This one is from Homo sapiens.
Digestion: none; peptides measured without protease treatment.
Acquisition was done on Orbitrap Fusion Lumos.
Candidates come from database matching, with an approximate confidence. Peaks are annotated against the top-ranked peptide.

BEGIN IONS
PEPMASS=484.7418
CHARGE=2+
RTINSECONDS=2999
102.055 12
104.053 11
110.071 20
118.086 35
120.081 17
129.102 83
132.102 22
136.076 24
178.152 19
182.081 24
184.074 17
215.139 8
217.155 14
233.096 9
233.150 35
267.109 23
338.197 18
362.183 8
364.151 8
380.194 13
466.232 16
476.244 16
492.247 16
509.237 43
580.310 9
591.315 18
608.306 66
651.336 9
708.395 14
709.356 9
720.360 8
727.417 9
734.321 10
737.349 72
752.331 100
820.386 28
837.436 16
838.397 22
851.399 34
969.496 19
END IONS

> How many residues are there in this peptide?
Its length is 8 residues.

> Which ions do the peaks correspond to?
y1 at 118.086, y2 at 217.155, y6 at 708.395, y7 at 837.436, b6 at 752.331, b7 at 851.399, b6-H2O at 734.321, a2 at 233.096, internal SFE at 364.151, internal EKSF at 492.247, immonium E at 102.055, immonium M at 104.053, immonium F at 120.081

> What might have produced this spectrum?
MEKSFEVV (confident, 99%)

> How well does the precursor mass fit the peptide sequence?
Calculation gives m/z 484.7415, hence an error of +0.6 ppm.

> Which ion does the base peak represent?
The peak at m/z 752.331 is assigned to b6, which represents the first 6 residues (MEKSFE), charge 1+.